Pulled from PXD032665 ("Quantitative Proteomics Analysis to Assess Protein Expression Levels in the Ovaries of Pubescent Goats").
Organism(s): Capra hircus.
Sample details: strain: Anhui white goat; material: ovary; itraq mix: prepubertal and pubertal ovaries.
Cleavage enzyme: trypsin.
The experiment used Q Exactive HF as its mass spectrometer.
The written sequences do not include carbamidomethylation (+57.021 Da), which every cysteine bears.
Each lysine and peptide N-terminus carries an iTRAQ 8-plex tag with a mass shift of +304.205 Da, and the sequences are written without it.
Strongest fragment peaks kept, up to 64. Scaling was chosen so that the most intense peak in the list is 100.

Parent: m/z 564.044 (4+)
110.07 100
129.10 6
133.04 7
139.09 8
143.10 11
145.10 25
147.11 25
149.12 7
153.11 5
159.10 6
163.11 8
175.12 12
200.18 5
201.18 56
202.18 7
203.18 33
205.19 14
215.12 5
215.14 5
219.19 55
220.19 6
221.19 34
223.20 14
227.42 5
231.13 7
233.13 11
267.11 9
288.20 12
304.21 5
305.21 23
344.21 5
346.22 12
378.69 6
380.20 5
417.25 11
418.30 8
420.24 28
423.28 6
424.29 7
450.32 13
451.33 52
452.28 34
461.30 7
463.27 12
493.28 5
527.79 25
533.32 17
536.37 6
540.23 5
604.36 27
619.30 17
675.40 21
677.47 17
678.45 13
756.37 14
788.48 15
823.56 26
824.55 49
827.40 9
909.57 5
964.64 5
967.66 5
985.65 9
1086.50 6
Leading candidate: DLAALHEICVAHSDELR
Estimated confidence: secure
Modifications: only the fixed ones | Formula: C89[13C]7H157N28[15N]O31S | Calculated monoisotopic mass: 2252.1526 Da | Intensity explained: 34% | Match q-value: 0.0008 | Measured neutral mass: 2252.147 Da | Order not shown by the fragments: C9-V10, S13-D14
Peak annotations:
  175.12 y1 +R
  288.20 y2 +L
  417.25 y3 +E
  619.30 y5 +SD
  756.37 y6 +H
  378.69 y6(2+)
  827.40 y7 +A
  1086.50 y9 +CV
  420.24 b1 +D
  533.32 b2 +L
  604.36 b3 +A
  675.40 b4 +A
  788.48 b5 +L
  463.27 b6(2+) +H
  527.79 b7(2+) +E
  380.20 internal LHE
  540.23 internal HEIC
  110.07 imm(H)
  133.04 imm(C(cam))